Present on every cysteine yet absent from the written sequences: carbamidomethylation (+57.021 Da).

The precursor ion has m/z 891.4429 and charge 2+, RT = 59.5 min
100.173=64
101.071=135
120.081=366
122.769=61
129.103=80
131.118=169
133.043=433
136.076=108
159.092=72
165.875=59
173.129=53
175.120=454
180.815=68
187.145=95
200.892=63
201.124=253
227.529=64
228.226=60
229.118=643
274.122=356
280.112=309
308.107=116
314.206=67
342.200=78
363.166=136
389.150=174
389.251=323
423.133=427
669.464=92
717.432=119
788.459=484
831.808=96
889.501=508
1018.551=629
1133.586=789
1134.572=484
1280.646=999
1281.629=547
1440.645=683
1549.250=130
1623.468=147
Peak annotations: imm(F) 120.081 | imm(C(cam)) 133.043 | y1 175.120 | a2 201.124 | b2 229.118 | internal IC 274.122 | internal CF-CO 280.112 | internal CF 308.107 | a3 314.206 | b3 342.200 | internal DIC 389.150 | y3 389.251 | internal CFD 423.133 | y6 717.432 | y7 788.459 | y8 889.501 | y9 1018.551 | y10 1133.586 | y11 1280.646
Match: IDICFDETANTLTIR (99%)
Modified residues: only the fixed ones
Calculated monoisotopic mass: 1780.8666 Da
Backbone bonds with an ion: 10 of 14
Measured neutral mass: 1780.871 Da

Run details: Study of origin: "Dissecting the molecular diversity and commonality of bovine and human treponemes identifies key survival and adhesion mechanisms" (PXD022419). Recorded for this sample: organism: Treponema pedis; material: cell pellet. Enzyme: trypsin. Instrument | Q Exactive.